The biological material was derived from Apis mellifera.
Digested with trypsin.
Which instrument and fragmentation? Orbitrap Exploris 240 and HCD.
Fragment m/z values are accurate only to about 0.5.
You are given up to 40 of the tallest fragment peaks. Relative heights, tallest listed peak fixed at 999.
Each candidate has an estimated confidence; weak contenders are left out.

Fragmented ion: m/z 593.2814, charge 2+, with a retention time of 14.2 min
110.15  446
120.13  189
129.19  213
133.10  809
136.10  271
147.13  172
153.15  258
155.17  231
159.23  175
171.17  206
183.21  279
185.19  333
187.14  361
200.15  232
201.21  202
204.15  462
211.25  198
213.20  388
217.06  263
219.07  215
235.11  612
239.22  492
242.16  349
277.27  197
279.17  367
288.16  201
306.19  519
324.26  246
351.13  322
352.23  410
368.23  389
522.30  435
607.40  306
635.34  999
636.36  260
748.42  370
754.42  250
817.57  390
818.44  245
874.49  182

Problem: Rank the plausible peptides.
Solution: HTEPGILSM[Oxidation]AN - 0.99

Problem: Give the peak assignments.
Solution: 133.10 = y_1, 204.15 = y_2, 351.13 = y_3, 818.44 = y_8, 239.22 = b_2, 368.23 = b_3, 522.30 = b_5, 635.34 = b_6, 748.42 = b_7, 211.25 = a_2, 636.36 = b_6 iso1